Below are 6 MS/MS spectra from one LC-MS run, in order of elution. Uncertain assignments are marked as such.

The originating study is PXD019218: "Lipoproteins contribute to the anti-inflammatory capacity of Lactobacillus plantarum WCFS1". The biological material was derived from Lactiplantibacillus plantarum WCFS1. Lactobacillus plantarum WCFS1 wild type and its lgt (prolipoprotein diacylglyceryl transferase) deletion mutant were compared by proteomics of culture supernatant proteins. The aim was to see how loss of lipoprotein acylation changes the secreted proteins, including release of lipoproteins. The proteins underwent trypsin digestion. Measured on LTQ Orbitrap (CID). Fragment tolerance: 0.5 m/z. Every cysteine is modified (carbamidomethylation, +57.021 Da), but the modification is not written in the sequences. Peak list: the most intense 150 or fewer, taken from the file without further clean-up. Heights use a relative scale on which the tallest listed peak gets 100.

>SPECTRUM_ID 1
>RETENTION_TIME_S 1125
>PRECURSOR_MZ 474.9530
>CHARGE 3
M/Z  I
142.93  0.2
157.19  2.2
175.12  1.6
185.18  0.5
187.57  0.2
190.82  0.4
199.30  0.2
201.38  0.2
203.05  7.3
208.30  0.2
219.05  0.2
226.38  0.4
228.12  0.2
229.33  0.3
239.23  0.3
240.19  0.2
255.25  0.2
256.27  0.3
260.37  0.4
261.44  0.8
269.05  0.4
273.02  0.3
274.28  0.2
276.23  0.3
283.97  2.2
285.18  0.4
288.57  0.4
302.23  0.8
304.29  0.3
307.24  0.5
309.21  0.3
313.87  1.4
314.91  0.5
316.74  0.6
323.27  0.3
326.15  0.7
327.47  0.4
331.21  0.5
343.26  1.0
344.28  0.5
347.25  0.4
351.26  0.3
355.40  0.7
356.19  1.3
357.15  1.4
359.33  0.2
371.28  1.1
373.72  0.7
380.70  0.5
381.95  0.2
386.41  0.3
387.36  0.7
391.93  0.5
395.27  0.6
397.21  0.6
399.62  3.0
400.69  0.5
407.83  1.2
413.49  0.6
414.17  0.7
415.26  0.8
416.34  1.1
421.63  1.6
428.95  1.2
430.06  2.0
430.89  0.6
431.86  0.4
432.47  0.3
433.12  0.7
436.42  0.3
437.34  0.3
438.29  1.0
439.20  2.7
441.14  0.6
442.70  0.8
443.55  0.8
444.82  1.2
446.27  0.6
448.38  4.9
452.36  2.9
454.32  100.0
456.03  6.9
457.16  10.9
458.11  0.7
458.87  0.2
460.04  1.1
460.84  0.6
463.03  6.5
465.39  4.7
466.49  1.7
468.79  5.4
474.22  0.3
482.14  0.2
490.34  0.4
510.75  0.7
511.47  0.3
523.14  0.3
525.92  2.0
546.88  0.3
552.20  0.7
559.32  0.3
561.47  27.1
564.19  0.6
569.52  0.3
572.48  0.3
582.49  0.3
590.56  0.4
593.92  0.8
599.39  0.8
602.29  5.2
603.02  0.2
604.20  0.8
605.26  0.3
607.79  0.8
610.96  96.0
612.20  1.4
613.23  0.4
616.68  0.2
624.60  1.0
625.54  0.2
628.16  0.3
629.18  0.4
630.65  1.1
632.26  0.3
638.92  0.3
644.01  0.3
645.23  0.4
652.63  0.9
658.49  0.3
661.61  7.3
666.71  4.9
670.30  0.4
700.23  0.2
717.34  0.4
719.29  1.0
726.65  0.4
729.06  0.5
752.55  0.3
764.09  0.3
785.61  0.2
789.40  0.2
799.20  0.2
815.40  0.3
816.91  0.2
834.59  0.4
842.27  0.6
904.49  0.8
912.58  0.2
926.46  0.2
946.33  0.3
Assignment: TTVAAVQKLNHLK
Match confidence: fairly high, 85%
Modified residues: none
Mass error: +1.2 ppm
Share of listed intensity explained: 40%
Organism: Lactiplantibacillus plantarum
Observed mass: 1421.837 Da
Residues whose order the peaks leave open: A5-L9, N10-K13
Fragment matches: 203.05 -> b2 | 457.16 -> b9++ | 525.92 -> y9++ | 561.47 -> y10++ | 610.96 -> y11++ | 661.61 -> y12++

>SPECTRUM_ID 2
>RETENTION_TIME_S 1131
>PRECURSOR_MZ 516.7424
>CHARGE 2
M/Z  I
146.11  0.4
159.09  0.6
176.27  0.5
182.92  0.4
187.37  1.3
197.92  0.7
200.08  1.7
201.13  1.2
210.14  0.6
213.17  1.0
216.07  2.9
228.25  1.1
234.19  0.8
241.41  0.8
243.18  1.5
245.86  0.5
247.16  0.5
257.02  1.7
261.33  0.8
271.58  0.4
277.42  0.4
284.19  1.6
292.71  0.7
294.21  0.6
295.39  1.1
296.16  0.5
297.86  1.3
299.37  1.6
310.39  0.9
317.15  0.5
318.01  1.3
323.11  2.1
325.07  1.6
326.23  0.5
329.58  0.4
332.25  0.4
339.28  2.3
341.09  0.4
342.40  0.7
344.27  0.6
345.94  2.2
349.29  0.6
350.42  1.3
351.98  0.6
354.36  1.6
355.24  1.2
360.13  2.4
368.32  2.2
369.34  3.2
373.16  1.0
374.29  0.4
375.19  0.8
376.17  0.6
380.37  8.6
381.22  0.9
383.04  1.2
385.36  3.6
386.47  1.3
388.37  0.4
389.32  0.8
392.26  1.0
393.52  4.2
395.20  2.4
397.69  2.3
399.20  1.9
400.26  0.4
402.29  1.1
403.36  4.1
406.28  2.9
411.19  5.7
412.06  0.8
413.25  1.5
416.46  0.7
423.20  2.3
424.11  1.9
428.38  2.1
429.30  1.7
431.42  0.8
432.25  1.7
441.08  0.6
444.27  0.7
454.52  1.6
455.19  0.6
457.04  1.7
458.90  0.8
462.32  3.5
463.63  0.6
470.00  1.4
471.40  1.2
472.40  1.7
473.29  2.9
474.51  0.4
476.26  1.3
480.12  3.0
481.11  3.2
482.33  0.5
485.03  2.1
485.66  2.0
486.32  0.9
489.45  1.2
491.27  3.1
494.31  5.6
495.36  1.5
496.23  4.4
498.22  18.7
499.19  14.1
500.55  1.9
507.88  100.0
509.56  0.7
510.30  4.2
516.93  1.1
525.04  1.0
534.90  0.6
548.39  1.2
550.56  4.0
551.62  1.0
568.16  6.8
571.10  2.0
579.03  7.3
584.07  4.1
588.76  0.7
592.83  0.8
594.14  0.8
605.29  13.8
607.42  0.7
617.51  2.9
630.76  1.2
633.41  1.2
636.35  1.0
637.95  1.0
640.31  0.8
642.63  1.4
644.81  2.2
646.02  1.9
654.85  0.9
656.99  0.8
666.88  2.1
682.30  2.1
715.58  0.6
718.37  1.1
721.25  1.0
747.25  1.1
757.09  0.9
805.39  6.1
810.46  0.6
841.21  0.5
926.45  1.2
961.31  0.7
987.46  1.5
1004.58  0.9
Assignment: unassigned
Observed mass: 1031.470 Da

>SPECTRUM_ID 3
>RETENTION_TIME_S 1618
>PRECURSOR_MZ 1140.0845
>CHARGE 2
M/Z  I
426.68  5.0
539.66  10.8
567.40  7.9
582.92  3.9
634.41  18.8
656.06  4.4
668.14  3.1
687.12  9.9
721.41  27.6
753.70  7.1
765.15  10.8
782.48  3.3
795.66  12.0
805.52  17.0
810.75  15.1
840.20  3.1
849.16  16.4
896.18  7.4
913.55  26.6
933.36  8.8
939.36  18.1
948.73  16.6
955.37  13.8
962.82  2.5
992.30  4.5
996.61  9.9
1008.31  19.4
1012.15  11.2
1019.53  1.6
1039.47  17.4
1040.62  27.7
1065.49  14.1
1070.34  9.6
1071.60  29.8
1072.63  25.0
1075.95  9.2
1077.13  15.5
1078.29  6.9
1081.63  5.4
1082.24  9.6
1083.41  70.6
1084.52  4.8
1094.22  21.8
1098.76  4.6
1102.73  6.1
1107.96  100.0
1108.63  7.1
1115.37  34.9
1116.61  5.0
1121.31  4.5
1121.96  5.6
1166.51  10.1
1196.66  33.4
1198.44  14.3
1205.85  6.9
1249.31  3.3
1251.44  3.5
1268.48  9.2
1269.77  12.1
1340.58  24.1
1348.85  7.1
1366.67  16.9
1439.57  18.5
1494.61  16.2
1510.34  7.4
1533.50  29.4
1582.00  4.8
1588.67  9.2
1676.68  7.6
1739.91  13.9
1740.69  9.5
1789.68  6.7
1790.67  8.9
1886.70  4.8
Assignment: ISPKIETAVAADAVQSSAM[Oxidation]M[Oxidation]AR
Match confidence: high, 99%
Modified residues: oxidation on M19 and oxidation on M20
Mass error: +10.8 ppm
Share of listed intensity explained: 33%
Organism: Lactiplantibacillus plantarum
Observed mass: 2278.154 Da
Residues whose order the peaks leave open: I1-E6, T7-A8, S17-A18, M20-R22
Fragment matches: 634.41 -> b13++ | 668.14 -> b6 | 840.20 -> b8 | 896.18 -> y8-NH3 | 913.55 -> y8 | 939.36 -> b9 | 1012.15 -> y9 | 1065.49 -> y10-H2O | 1081.63 -> b11 | 1083.41 -> y10 | 1084.52 -> y10 isotope | 1196.66 -> b12 | 1198.44 -> y11 | 1251.44 -> y12-H2O | 1340.58 -> y13 | 1348.85 -> b14-H2O | 1366.67 -> b14 | 1439.57 -> y14 | 1494.61 -> b15 | 1582.00 -> b16 | 1739.91 -> b18 | 1886.70 -> b19

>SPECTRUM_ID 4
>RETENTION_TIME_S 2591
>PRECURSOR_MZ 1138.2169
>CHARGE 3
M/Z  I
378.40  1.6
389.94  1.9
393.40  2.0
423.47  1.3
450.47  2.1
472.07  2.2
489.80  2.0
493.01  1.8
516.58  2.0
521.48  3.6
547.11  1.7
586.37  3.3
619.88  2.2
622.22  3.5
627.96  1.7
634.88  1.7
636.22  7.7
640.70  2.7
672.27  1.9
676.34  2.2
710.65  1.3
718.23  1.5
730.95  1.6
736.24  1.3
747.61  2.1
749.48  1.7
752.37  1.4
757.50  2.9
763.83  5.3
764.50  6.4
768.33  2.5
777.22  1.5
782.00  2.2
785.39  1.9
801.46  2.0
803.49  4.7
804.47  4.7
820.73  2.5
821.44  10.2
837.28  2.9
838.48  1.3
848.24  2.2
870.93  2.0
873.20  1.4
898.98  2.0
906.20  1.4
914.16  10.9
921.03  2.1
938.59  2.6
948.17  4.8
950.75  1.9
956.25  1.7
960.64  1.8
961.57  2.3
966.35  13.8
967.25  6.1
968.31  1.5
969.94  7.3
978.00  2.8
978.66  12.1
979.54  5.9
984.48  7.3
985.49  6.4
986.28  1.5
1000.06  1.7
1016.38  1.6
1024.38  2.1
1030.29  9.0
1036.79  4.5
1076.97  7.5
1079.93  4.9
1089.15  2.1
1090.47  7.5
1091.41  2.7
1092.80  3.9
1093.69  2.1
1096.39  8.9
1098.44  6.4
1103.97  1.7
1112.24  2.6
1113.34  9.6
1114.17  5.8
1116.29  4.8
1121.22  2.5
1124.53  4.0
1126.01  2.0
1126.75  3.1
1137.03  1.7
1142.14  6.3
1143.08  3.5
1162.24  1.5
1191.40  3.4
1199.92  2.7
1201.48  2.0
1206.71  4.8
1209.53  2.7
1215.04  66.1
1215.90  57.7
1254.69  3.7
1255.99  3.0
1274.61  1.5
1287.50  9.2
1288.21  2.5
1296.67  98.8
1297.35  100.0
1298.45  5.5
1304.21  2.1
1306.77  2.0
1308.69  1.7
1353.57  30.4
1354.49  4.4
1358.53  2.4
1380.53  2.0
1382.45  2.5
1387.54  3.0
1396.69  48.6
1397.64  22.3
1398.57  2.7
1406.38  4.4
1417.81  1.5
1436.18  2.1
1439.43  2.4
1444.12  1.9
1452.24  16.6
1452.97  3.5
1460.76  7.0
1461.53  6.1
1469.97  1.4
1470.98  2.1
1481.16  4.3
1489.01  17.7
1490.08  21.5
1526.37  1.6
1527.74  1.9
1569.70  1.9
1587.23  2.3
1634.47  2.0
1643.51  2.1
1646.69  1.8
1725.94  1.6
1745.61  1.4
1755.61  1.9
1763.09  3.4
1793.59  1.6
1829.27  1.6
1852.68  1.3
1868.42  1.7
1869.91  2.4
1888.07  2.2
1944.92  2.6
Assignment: GSYQGQSIYFPTQEWNGSQYITIQDAFRK
Match confidence: high, 99%
Modified residues: none
Mass error: +3.8 ppm
Share of listed intensity explained: 40%
Organism: Lactiplantibacillus plantarum
Observed mass: 3411.629 Da
Residues whose order the peaks leave open: G1-Q4, F10-E14, W15-Q19, Y20-I23, Q24-D25, F27-K29
Fragment matches: 450.47 -> y3 | 521.48 -> y4 | 764.50 -> y6 | 803.49 -> b8-H2O | 821.44 -> b8 | 914.16 -> y15++ | 961.57 -> y8-NH3 | 966.35 -> b9-H2O | 967.25 -> b9-H2O isotope | 978.66 -> y8 or y16++ | 984.48 -> b9 | 1030.29 -> y26-H2O+++ or y26-NH3+++ | 1113.34 -> y28-H2O+++ or b10-H2O | 1215.04 -> y20++ | 1254.69 -> y10 | 1287.50 -> y21-H2O++ | 1296.67 -> y21++ | 1353.57 -> y22++ | 1396.69 -> y23++ | 1460.76 -> y24++ | 1489.01 -> y25++

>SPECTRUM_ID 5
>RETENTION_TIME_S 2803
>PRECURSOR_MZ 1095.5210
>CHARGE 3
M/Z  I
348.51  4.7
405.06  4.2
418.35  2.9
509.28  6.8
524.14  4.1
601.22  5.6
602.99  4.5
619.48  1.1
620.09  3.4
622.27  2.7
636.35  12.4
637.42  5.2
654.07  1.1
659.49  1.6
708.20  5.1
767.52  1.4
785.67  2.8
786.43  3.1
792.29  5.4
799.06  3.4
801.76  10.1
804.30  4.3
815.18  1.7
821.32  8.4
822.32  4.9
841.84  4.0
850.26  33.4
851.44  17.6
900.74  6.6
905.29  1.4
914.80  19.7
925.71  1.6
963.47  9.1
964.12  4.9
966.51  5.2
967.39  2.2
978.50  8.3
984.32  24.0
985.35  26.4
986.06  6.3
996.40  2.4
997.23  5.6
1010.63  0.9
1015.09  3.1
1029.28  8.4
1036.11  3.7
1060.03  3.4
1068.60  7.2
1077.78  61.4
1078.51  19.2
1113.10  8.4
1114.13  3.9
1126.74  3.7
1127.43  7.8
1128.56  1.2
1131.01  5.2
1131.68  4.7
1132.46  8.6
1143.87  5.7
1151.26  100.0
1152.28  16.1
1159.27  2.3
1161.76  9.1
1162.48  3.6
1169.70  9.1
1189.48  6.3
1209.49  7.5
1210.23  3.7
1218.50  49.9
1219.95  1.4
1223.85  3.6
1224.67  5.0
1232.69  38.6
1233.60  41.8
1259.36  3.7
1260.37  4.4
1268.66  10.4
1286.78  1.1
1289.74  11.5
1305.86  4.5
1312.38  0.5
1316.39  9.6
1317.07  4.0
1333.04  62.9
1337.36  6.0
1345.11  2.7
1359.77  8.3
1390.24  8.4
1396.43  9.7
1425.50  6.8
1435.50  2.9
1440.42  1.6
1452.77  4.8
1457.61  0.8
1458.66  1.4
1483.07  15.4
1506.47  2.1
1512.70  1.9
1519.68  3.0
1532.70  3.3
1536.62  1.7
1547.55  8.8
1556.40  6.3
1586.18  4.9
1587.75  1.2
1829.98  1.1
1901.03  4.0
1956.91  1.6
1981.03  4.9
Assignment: GSYQGQSIYFPTQEWNGSQYITIQDAFR
Match confidence: high, 99%
Modified residues: none
Mass error: +6.1 ppm
Share of listed intensity explained: 53%
Organism: Lactiplantibacillus plantarum
Observed mass: 3283.541 Da
Residues whose order the peaks leave open: G1-G5, E14-W15, N16-Y20, Q24-R28
Fragment matches: 636.35 -> y5 | 637.42 -> y5 isotope | 708.20 -> b7 | 804.30 -> b8-NH3 | 821.32 -> b8 | 822.32 -> b8 isotope | 850.26 -> y7 | 851.44 -> y7 isotope | 914.80 -> y15++ | 963.47 -> y8 | 978.50 -> y16++ | 984.32 -> b9 | 1029.28 -> y17++ | 1077.78 -> y18++ | 1151.26 -> y19++ | 1161.76 -> b20++ | 1218.50 -> b21++ | 1232.69 -> y20++ | 1268.66 -> b22++ | 1316.39 -> b23-H2O++ | 1333.04 -> y22++ | 1396.43 -> y23++ | 1457.61 -> b13 | 1512.70 -> y13

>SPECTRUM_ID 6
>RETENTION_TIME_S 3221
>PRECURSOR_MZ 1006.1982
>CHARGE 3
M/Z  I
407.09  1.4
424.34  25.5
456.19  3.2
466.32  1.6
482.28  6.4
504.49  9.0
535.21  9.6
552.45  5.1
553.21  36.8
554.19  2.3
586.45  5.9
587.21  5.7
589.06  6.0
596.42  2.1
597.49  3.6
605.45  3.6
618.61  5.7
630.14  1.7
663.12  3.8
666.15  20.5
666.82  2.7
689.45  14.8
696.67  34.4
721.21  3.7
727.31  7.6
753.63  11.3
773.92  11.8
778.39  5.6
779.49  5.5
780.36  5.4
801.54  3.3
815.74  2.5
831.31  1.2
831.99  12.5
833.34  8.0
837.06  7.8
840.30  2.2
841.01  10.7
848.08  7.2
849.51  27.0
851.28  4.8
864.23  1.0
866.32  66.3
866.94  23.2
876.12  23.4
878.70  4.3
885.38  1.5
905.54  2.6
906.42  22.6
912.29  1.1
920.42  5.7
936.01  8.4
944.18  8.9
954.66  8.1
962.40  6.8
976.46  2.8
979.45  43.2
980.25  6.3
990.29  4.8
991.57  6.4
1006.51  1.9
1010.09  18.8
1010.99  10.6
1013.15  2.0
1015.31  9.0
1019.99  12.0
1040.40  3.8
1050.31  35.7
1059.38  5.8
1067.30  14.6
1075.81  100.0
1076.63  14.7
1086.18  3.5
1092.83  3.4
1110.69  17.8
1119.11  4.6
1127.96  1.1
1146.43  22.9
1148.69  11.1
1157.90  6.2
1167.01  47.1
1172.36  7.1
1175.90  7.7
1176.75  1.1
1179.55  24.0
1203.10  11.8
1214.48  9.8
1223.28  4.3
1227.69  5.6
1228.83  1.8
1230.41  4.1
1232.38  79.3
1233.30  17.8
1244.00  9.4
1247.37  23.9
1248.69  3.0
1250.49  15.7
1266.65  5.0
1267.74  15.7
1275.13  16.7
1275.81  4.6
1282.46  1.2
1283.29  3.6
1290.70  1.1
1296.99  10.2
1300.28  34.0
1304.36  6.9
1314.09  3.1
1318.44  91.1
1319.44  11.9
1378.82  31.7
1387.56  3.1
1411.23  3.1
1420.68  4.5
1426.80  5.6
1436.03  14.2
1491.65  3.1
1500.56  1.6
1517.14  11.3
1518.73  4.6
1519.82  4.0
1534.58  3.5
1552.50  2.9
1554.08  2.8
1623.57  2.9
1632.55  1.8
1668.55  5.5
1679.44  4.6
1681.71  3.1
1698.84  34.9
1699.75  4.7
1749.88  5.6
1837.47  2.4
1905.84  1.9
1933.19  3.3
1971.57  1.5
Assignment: VASLLQQDGYATAPTYASSLISIIEYNK
Match confidence: high, 99%
Modified residues: none
Mass error: +9.5 ppm
Share of listed intensity explained: 53%
Organism: Lactiplantibacillus plantarum
Observed mass: 3015.573 Da
Residues whose order the peaks leave open: V1-Q6, Q7-A11, T15-Y16, S19-L20, S22-I23
Fragment matches: 424.34 -> y3 | 535.21 -> y4-H2O | 553.21 -> y4 | 554.19 -> y4 isotope | 666.15 -> y5 | 801.54 -> y14++ | 840.30 -> b16++ | 866.32 -> y7 | 866.94 -> b17-H2O++ | 876.12 -> b17++ | 936.01 -> y17++ | 979.45 -> y8 | 980.25 -> y8 isotope | 1019.99 -> b20++ | 1075.81 -> b21++ | 1110.69 -> b22-H2O++ | 1146.43 -> b11 | 1167.01 -> b23-H2O++ | 1179.55 -> y10 | 1203.10 -> y22++ | 1232.38 -> b24++ | 1247.37 -> b12 | 1266.65 -> y11 | 1296.99 -> b25++ | 1318.44 -> b13 | 1319.44 -> b13 isotope | 1378.82 -> b26++ | 1436.03 -> b27++ | 1698.84 -> y15 | 1699.75 -> y15 isotope